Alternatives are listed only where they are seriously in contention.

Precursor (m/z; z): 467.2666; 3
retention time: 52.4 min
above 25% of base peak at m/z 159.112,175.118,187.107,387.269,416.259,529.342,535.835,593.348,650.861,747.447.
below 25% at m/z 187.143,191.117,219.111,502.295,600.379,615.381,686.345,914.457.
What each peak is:
  175.118 y1
  387.269 y3
  502.295 y4
  615.381 y5
  535.835 y9++
  593.348 y10++
  650.861 y11++
  686.345 b6
  187.107 a2
Assignment: VDDSRLVLDLVR
ID confidence: 99%
Next best: none
Mods: none
Explained intensity: 62%
Bonds covered: 8 of 11
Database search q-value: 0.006

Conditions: Sample conditions: extract: SP3 protein extraction, tryptic peptides. Digested with trypsin. Which instrument? Q Exactive.